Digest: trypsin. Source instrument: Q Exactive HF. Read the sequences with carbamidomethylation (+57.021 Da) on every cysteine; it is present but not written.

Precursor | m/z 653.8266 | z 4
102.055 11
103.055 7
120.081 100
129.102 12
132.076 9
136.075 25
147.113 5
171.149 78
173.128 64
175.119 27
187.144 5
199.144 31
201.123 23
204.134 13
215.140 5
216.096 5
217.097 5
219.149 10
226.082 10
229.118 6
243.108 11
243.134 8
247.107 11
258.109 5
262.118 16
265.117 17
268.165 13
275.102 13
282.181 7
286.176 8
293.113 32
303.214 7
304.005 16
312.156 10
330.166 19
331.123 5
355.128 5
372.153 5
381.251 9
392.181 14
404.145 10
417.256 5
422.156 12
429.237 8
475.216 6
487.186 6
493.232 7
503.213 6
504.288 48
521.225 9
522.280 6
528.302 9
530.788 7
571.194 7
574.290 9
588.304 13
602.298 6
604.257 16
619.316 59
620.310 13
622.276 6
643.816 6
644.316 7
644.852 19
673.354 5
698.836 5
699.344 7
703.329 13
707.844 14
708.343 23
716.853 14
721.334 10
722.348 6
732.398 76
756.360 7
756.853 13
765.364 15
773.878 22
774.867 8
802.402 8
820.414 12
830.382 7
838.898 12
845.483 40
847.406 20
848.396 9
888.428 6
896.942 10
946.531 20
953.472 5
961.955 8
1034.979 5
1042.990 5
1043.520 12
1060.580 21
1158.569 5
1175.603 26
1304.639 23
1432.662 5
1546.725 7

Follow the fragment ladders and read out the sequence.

The precursor's neutral mass is 2611.277 Da, given m/z 653.8266 and charge 4+.

y ladder, read from the C-terminal end, beginning with water plus a proton (19.018):
y1 175.119: +156.101 = R
y2 303.214: +128.095 = K
y3 417.256: +114.042 = N
y4 504.288: +87.032 = S
y5 619.316: +115.028 = D
y6 732.398: +113.082 = L/I
y7 845.483: +113.085 = L/I
y8 946.531: +101.048 = T
y9 1060.580: +114.049 = N
y10 1175.603: +115.023 = D
y11 1304.639: +129.036 = E
y13 1546.725: +242.086 = a mass that would fit N + Q
From the last y ion to the intact peptide (MH+): 1065.56 = a gap, not read here

b series, N-terminal end first, starting from the mass of a proton (1.007):
b2 199.144: +198.137 = a mass that would fit V + V
b3 286.176: +87.032 = S
b5 528.302: +242.126 = a mass that would fit E + L/I, or K + N
b7 820.414: +292.112 = a mass that would fit E + Y

From b 820.414, y 1546.725 and the neutral mass: 246.15 = a mass that would fit F + V

What the steps support is <198.137>S<242.126><292.112><246.15><242.086>EDNTLLDSNKR; they leave the rest open. Any L could be I.

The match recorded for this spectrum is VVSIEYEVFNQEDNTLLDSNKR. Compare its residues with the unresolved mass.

198.137: VV, 198.137 by calculation
242.126: IE, 242.127 by calculation
292.112: YE, 292.106 by calculation
246.15: VF, 246.137 by calculation
242.086: NQ, 242.102 by calculation
Whole peptide: calculated 2611.277 Da, measured 2611.277.

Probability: 99%
Fragment assignments: immonium E 102.055, immonium F 120.081, immonium Y 136.075, a2 171.149, int(SI-28) 173.128, y1 175.119, int(TL-28) 187.144, b2 199.144, int(SI) 201.123, int(TL) 215.140, int(NT) 216.096, int(EV) 229.118, int(NQ) 243.108, int(IE) 243.134, int(QE) 258.109, int(FN) 262.118, int(EY-28) 265.117, b3-18 268.165, int(EY-18) 275.102, b3 286.176, int(EY) 293.113, y2 303.214, int(SIE-18) 312.156, int(SIE) 330.166, int(DNT) 331.123, int(NQE) 372.153, b4-18 381.251, int(YEV) 392.181, int(EYE-18) 404.145, y3 417.256, int(EYE) 422.156, int(VSIE) 429.237, int(SIEY) 493.232, y4 504.288, int(EYEV) 521.225, y9-17^2 522.280, b5 528.302, y9^2 530.788, y10^2 588.304, y5 619.316, y11-18^2 643.816, y11-17^2 644.316, b6-18 673.354, y12-18^2 707.844, y12-17^2 708.343, y12^2 716.853, y6 732.398, y13-17^2 765.364, y13^2 773.878, b7-18 802.402, b7 820.414, y14-17^2 838.898, y7 845.483, y14^2 847.406, y15-17^2 888.428, y15^2 896.942, y8 946.531, y17^2 1042.990, y9 1060.580, y10-17 1158.569, y10 1175.603, y11 1304.639, y13 1546.725